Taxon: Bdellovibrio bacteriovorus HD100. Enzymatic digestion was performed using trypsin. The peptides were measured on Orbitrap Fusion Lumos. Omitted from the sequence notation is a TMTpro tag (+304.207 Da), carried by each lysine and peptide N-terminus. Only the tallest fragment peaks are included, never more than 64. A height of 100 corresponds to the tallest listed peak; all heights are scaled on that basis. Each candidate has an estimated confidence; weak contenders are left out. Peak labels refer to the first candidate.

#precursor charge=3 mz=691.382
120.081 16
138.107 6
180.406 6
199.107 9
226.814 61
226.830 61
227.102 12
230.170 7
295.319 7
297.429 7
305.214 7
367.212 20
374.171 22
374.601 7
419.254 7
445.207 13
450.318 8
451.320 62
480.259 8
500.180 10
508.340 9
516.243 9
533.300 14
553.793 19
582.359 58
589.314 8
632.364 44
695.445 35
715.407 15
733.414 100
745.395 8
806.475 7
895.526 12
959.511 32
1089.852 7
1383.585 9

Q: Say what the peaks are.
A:
ion	m/z
imm F	120.081
int. TP	199.107
int. PE	227.102
intact tag	305.214
int. PEF	374.171
b1	419.254
int. PEFA	445.207
y1	451.320
int. PEFAA	516.243
b2	533.300
y2	582.359
b3	632.364
y3	695.445
b4-H2O	715.407
b4	733.414
y4-H2O	806.475
y5	895.526
b6	959.511

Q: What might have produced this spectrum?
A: NNVTPEFAAELMK, 0.99

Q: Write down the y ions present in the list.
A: y1, y2, y3 and y5.

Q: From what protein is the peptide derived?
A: Uncharacterized protein (Bd2364, Q6MKM4), residues 110 to 122.